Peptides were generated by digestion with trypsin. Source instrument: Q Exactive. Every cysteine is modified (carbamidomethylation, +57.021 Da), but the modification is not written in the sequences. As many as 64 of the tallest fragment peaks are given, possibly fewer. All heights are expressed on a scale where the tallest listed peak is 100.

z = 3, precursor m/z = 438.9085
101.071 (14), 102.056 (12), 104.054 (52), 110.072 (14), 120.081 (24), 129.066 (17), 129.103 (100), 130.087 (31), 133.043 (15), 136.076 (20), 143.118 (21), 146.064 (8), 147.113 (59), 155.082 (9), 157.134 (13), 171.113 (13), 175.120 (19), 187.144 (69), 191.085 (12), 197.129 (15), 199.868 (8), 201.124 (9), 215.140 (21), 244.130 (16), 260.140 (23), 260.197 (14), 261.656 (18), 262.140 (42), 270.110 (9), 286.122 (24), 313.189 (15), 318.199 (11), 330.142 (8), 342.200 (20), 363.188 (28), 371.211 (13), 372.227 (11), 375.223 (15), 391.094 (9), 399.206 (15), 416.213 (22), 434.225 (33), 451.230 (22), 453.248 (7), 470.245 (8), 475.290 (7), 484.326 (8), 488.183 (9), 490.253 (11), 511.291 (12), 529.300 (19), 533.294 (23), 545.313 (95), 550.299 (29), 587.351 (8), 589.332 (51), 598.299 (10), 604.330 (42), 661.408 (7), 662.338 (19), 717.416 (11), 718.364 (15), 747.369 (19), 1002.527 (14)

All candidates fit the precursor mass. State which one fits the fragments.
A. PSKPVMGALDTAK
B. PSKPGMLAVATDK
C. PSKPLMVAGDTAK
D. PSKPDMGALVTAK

Select B (PSKPGMLAVATDK). A count of matched b and y ions gives 5 for A, 11 for B, 5 for C and 4 for D.

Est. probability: 99%
Assignments: y1 at 147.113, y2 at 262.140, y3 at 363.188, y4 at 434.225, y5 at 533.294, y6 at 604.330, y7 at 717.416, y9²⁺ at 453.248, y10 at 1002.527, b3 at 313.189, b6 at 598.299, y1-H2O at 129.103, y1-NH3 at 130.087, y2-H2O at 244.130, y4-H2O at 416.213, internal PGM at 286.122, internal PGML at 399.206, internal PGMLA at 470.245, M immonium at 104.054